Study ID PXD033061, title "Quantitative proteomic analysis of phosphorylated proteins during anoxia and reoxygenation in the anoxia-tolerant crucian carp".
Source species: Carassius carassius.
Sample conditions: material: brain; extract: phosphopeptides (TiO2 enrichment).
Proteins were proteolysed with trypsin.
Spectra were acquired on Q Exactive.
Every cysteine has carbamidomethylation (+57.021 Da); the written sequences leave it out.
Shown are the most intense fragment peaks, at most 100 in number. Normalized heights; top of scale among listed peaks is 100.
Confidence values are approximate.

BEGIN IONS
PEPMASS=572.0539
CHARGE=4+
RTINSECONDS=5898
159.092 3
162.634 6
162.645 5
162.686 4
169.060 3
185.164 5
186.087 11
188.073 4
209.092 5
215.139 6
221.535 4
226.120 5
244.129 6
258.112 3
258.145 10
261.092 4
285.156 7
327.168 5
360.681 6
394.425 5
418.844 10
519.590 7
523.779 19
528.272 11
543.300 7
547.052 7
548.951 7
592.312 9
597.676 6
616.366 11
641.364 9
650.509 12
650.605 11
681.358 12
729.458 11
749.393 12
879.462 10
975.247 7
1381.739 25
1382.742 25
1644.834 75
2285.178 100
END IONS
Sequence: DKGQVLFDKVCEHLNLLEK (prob. 90%)
Modified residues: only the fixed ones
Formula: C101H165N27O31S
Mass error: -0.9 ppm
Bonds covered: 8 of 18
Peak assignments: 616.366 is y_5, 729.458 is y_6, 1382.742 is y_11, 749.393 is y_12 2+, 1644.834 is y_13, 548.951 is y_13 3+, 879.462 is y_14 2+, 681.358 is y_17 3+, 543.300 is y_18 4+, 244.129 is b_2, 528.272 is b_5, 641.364 is b_6, 519.590 is b_13 3+, 258.145 is y_2-H2O, 226.120 is b_2-H2O, 186.087 is GQ internal, 285.156 is GQV internal